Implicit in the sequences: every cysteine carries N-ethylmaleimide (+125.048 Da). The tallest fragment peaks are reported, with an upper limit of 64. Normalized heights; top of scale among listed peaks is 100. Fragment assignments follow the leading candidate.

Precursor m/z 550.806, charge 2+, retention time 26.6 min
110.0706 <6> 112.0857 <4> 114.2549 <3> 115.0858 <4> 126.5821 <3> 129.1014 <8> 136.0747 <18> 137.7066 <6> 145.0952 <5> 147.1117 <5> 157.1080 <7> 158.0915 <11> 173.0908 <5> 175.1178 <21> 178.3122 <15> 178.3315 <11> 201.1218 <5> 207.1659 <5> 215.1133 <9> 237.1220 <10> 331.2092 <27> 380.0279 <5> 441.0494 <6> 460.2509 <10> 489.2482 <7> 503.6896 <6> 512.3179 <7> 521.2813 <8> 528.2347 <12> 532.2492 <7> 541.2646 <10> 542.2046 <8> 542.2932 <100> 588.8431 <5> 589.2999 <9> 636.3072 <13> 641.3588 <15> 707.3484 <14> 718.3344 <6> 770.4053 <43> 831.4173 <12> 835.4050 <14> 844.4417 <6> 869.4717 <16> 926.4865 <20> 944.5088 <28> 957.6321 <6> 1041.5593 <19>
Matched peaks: {"175.1178": "y1", "331.2092": "y3", "460.2509": "y4", "589.2999": "y5", "718.3344": "y6", "831.4173": "y7", "944.5088": "y8", "512.3179": "b4", "641.3588": "b5", "770.4053": "b6", "869.4717": "b7", "926.4865": "b8", "157.1080": "y1-18", "158.0915": "y1-17", "215.1133": "y2-17", "542.2932": "parent-17^2+", "112.0857": "imm. R-17"}
Call: RIIEEEVGR (high)
Share of listed intensity explained: 57%; Neutral mass: 1099.597 Da; Residues whose order the peaks leave open: none

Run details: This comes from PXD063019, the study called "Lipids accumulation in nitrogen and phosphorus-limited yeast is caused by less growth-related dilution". Species listed for the study: Yarrowia lipolytica and Rhodotorula toruloides. Sample details: strain: IFO0880; material: cells; method: label-free data-dependent acquisition, Orbitrap Fusion Lumos. The proteins had been digested by trypsin. Precursors were fragmented using HCD.